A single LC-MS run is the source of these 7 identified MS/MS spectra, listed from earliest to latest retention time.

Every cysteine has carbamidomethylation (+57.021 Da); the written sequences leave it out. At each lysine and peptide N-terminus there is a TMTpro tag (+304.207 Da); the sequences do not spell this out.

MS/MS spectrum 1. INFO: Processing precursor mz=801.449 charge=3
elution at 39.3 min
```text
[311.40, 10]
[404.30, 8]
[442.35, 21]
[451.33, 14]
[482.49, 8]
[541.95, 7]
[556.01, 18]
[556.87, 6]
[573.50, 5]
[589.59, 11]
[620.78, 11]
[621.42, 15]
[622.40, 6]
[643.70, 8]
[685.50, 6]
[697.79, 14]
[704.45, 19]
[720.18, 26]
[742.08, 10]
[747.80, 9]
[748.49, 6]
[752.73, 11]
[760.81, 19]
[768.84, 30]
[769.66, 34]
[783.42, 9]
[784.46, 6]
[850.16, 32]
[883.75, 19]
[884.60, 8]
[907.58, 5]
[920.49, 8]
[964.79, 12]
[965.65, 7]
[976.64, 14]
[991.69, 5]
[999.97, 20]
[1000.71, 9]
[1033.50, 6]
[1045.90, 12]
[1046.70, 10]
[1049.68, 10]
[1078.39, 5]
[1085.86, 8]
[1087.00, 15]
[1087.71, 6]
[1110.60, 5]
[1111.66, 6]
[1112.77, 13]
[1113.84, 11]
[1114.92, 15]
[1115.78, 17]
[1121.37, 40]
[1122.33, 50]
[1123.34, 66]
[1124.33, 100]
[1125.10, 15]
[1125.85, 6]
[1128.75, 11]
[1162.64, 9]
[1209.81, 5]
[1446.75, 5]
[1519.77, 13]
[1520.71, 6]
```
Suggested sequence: VGQDSELENQDKK, probability 98%
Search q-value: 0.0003
Protein: Cytoplasmic dynein 1 intermediate chain 1 (DYNC1I1, O14576)
Identified fragments: {"451.33": "y1 +K", "883.75": "y2 +K", "442.35": "y2²⁺", "685.50": "y6²⁺", "742.08": "y7²⁺ +L", "850.16": "y9²⁺ +SE", "907.58": "y10²⁺ +D", "999.97": "y12²⁺ +GQ", "404.30": "b1 +V", "589.59": "b3 +GQ", "704.45": "b4 +D", "920.49": "b6 +SE", "1033.50": "b7 +L", "1162.64": "b8 +E", "1519.77": "b11 +NQD", "760.81": "b11²⁺", "976.64": "b12²⁺ +K", "884.60": "y2 iso1", "1520.71": "b11 iso1"}

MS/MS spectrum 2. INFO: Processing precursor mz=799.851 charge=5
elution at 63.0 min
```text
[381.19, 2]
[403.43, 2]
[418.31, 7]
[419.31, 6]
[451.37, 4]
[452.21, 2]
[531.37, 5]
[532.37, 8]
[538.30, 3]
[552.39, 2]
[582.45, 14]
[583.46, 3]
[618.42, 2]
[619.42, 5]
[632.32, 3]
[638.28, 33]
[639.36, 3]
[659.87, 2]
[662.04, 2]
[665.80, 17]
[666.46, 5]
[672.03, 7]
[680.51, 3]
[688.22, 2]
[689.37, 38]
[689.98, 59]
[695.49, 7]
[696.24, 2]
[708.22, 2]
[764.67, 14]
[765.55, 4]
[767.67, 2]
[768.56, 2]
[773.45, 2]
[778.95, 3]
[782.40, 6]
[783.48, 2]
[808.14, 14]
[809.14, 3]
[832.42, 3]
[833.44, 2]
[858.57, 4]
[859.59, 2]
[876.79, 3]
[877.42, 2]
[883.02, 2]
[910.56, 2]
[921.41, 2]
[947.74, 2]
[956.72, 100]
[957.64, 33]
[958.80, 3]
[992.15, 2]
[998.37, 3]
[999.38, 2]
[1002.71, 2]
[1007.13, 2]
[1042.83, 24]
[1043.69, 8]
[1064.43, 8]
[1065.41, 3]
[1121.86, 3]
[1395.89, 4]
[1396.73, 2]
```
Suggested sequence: SKPELPPGLSPEATAPVTPSRPEGGEPGLSK, probability 90%
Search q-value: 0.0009
Protein: Partner of Y14 and mago (PYM1, Q9BRP8)
Identified fragments: {"451.37": "y1 +K", "538.30": "y2 +S", "403.43": "y5²⁺ +PGL", "858.57": "y14²⁺", "638.28": "y16³⁺ +PV", "992.15": "y17²⁺ +A", "582.45": "b5²⁺", "764.67": "b9²⁺", "1064.43": "b26³⁺", "808.14": "b10²⁺ or y13²⁺", "956.72": "y16²⁺ or b13²⁺", "1042.83": "b15²⁺ or y18²⁺"}

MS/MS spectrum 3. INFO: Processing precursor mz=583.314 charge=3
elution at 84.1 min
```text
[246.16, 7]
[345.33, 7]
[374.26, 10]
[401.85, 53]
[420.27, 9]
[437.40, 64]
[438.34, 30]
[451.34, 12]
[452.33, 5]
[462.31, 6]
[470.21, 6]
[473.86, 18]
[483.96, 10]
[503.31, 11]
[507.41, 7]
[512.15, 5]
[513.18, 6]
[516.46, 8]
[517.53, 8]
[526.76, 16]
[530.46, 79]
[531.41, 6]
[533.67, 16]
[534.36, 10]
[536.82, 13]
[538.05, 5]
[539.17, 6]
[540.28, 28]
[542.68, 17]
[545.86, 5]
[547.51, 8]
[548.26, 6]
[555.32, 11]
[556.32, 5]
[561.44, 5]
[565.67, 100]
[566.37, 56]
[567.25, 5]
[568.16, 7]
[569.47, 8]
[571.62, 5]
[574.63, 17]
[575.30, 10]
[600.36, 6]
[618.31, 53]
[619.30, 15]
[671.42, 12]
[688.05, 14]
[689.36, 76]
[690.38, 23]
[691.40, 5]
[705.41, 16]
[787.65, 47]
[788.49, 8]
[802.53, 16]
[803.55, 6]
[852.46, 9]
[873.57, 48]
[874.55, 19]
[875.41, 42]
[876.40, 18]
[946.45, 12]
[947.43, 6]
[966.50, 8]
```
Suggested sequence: AAELLAWADEQAR, probability 99%
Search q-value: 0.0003
Protein: Three prime repair exonuclease 2 (TREX2, Q9BQ50)
Identified fragments: {"246.16": "y2 +AR", "374.26": "y3 +Q", "503.31": "y4 +E", "618.31": "y5 +D", "689.36": "y6 +A", "875.41": "y7 +W", "946.45": "y8 +A", "473.86": "y8²⁺", "802.53": "b5", "401.85": "b5²⁺", "873.57": "b6 +A", "437.40": "b6²⁺", "565.67": "b8²⁺ +WA", "688.05": "b10²⁺ +DE", "787.65": "b12²⁺ +QA", "600.36": "y5-H2O", "671.42": "b4-H2O", "548.26": "a3", "530.46": "y9²⁺ or b7²⁺", "619.30": "y5 iso1", "690.38": "y6 iso1", "803.55": "b5 iso1", "874.55": "b6 iso1", "876.40": "y7 iso1", "947.43": "y8 iso1"}

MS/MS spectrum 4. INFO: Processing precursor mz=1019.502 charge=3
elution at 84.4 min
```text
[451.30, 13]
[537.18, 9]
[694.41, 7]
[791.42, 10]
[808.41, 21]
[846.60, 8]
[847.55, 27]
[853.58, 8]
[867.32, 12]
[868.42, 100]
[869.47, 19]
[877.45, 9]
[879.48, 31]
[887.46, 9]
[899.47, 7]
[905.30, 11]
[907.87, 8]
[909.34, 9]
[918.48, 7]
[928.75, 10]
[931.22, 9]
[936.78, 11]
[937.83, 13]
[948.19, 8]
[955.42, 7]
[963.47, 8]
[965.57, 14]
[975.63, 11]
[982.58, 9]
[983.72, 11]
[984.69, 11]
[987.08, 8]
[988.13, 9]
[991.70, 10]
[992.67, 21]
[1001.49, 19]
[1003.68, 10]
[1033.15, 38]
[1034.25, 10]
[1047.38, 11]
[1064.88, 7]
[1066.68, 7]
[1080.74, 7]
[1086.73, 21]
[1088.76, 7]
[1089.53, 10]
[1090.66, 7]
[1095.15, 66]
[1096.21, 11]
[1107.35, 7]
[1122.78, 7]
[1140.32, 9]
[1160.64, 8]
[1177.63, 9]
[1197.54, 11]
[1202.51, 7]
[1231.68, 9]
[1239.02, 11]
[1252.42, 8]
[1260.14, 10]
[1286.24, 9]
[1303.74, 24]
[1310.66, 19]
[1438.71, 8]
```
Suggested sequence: YGDEVPGPEMENAWNALANNEK, probability 90%
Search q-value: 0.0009
Protein: Protein furry homolog (FRY, Q5TBA9)
Identified fragments: {"451.30": "y1 +K", "694.41": "y3 +NE", "808.41": "y4 +N", "879.48": "y5 +A", "992.67": "y6 +L", "1177.63": "y8 +NA", "1095.15": "y17²⁺", "868.42": "b5", "965.57": "b6 +P", "847.55": "b13²⁺", "1033.15": "b16²⁺ +WNA", "1089.53": "b17²⁺ +L", "1239.02": "b20²⁺ +ANN", "1303.74": "b21²⁺ +E", "791.42": "y4-NH3", "1160.64": "y8-NH3", "1286.24": "y21-H2O²⁺", "1080.74": "b17-H2O²⁺", "869.47": "b5 iso1"}

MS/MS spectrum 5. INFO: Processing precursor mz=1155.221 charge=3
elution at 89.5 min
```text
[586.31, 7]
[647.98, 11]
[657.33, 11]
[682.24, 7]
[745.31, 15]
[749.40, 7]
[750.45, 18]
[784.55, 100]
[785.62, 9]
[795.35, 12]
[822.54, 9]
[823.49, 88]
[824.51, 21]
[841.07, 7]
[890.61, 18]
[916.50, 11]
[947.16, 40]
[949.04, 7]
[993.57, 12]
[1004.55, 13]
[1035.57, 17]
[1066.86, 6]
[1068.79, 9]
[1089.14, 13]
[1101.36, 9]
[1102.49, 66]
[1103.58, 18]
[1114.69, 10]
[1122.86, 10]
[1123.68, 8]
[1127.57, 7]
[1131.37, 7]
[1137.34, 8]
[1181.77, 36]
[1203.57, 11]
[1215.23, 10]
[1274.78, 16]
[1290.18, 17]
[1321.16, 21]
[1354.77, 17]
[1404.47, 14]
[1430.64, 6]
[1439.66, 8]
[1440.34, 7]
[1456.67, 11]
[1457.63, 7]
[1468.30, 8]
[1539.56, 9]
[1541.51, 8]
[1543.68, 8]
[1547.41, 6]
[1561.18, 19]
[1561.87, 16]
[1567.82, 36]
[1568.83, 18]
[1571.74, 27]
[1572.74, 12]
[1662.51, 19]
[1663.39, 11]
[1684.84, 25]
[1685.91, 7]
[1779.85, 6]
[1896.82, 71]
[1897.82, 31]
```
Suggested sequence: AM(ox)TEYWPQEDPDIPCMDAGLPFQK, probability 90%
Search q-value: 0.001
Protein: MAGUK p55 subfamily member 4 (MPP4, Q96JB8)
Identified fragments: {"823.49": "y4", "993.57": "y6 +GL", "1567.82": "y11", "784.55": "y11²⁺", "841.07": "y12²⁺ +I", "947.16": "y14²⁺ +PD", "1004.55": "y15²⁺ +D", "1181.77": "y18²⁺ +PQE", "1274.78": "y19²⁺ +W", "916.50": "b5", "1102.49": "b6 +W", "1456.67": "b9 +PQE", "1571.74": "b10 +D", "1896.82": "b13 +PDI", "949.04": "b13²⁺", "1321.16": "b20²⁺", "1439.66": "b9-NH3", "1543.68": "a10", "824.51": "y4 iso1", "1103.58": "b6 iso1", "1457.63": "b9 iso1", "1568.83": "y11 iso1", "1572.74": "b10 iso1", "1897.82": "b13 iso1"}

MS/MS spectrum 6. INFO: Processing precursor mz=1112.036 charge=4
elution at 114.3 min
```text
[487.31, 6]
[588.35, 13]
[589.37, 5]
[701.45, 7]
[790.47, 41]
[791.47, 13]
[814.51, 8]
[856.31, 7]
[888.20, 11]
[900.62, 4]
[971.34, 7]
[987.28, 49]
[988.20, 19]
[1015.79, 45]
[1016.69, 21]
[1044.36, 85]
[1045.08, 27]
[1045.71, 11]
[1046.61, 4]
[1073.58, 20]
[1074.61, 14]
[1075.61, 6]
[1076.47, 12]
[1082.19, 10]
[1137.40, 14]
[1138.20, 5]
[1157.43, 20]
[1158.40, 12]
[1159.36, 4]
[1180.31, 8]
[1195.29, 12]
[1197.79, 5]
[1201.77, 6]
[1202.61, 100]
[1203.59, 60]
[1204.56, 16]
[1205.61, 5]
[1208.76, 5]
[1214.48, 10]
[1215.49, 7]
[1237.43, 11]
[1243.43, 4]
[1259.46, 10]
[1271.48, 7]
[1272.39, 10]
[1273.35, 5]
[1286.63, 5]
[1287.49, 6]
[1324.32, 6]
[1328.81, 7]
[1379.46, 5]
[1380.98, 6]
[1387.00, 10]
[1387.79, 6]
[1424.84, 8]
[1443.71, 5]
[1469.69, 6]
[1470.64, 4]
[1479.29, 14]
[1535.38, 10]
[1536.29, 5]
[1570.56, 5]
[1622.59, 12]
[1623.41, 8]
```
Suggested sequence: LDQEPWEPGGQEEEEDGEGGPTPAYLSQATELITQALR, probability 90%
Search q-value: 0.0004
Protein: Sorting nexin-15 (SNX15, Q9NRS6)
Identified fragments: {"487.31": "y4", "588.35": "y5 +T", "701.45": "y6 +I", "814.51": "y7 +L", "888.20": "y16²⁺", "987.28": "y18²⁺ +PT", "1015.79": "y19²⁺ +G", "1044.36": "y20²⁺ +G", "1137.40": "y22²⁺ +GE", "1259.46": "y24²⁺ +ED", "1622.59": "y31²⁺", "790.47": "b4", "1073.58": "b6 +PW", "1202.61": "b7 +E", "1208.76": "b19²⁺", "1237.43": "b20²⁺ +G", "589.37": "y5 iso1", "791.47": "b4 iso1", "1074.61": "b6 iso1", "1203.59": "b7 iso1"}

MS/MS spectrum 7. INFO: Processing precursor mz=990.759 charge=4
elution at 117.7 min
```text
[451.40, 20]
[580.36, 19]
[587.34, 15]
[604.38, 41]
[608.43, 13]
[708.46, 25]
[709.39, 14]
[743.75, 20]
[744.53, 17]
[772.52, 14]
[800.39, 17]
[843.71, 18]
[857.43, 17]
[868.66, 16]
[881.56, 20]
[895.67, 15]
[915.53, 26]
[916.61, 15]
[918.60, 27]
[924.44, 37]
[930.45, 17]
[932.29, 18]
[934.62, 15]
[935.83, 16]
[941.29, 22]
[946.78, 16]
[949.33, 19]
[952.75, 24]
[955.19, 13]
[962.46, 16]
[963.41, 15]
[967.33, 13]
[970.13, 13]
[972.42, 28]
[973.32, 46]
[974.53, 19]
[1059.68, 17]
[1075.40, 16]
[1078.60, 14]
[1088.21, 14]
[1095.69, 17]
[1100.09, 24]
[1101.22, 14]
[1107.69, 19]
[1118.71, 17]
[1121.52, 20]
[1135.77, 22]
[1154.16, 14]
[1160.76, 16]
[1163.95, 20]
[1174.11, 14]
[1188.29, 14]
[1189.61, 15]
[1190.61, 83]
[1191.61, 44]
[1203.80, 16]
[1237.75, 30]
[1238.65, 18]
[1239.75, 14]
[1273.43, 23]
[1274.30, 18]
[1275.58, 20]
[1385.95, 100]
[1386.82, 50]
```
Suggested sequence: GLEPVDFQPQAGFAAEGVESGTAFSDINLQEK, probability 90%
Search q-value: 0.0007
Protein: CXXC motif containing zinc binding protein (CZIB, Q9NWV4)
Identified fragments: {"451.40": "y1 +K", "580.36": "y2 +E", "708.46": "y3 +Q", "857.43": "y13²⁺", "1100.09": "y18²⁺", "1135.77": "y19²⁺ +A", "1385.95": "y24²⁺", "604.38": "b3 +GLE", "915.53": "b6 +PVD", "1190.61": "b8 +FQ", "1059.68": "b18²⁺", "772.52": "a5 or b12²⁺", "1237.75": "y21²⁺ or b22-H2O²⁺", "1273.43": "y22²⁺ or b23-H2O²⁺", "709.39": "y3 iso1", "916.61": "b6 iso1", "1191.61": "b8 iso1"}

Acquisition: Sample from Homo sapiens. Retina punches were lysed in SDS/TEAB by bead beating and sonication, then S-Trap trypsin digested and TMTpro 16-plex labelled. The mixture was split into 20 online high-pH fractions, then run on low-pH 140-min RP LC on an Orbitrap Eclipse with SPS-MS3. Experimental condition: material: retina (macular punch inferior to fovea); mixed in multiplex: post-mortem interval 12 h and 18 h, 7 donors; fraction: high pH fraction 26% acetonitrile. Proteolysis was carried out with trypsin. Which instrument and fragmentation? Orbitrap Eclipse and CID. Fragments were measured at unit resolution, so match them within 0.5 m/z.